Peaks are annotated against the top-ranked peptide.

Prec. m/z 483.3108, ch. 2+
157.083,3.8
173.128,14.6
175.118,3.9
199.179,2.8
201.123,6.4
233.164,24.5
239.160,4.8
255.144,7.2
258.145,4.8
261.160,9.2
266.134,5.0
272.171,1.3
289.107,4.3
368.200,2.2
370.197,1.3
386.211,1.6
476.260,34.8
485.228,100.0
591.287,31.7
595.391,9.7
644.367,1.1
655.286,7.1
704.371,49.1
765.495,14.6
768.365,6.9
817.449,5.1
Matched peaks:
175.118 → y1 +R
595.391 → y5
765.495 → y7 +GI
201.123 → b2 +SL
258.145 → b3 +G
173.128 → a2
Possible sequences:
  SLGILPPLR	0.95
Modified residues: none | Calculated mass: 964.6070 Da | Precursor error: +0.1 ppm | Explained intensity: 15%

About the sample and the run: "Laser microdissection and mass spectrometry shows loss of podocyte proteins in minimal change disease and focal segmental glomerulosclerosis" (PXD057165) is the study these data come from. This one is from Homo sapiens. The sample: material: kidney glomeruli (laser-microdissected, FFPE biopsy); clinical group: membranous nephropathy. Digest: trypsin. What were the spectra measured on? Q Exactive.